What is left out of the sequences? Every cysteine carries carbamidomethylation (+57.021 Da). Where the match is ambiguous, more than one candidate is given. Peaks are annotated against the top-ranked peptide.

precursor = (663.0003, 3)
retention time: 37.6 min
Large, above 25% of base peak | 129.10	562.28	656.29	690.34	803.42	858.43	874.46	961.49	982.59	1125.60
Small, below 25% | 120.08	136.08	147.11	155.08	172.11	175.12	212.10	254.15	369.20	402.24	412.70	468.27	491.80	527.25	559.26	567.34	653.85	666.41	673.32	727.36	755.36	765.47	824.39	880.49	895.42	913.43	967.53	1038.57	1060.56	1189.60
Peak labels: 175.12 is y1; 562.28 is y4; 690.34 is y5; 803.42 is y6; 874.46 is y7; 961.49 is y8; 1060.56 is y9; 1189.60 is y10; 858.43 is y16++; 727.36 is b8; 673.32 is y5-NH3; 254.15 is b3-H2O; 527.25 is PPSSSA internal
Call: ASLPPSSSAEVSAIQCNIR
Conf.: almost certain, 99%
Mods: only the fixed ones
Formula: C82H139N25O30S
Theoretical neutral mass: 1985.9840 Da
Precursor mass error: -2.5 ppm
Intensity explained: 51%
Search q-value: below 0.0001
From protein: Peroxisomal trans-2-enoyl-CoA reductase (Pecr, Q99MZ7)
Location: 64-82

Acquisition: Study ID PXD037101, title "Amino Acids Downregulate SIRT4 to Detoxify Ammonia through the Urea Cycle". Biological source: Mus musculus. Experimental condition: material: liver; extract: carbamyl-lysine peptide immunoenrichment. Cleavage enzyme: trypsin. How were the spectra acquired? On Orbitrap Fusion Lumos, using HCD.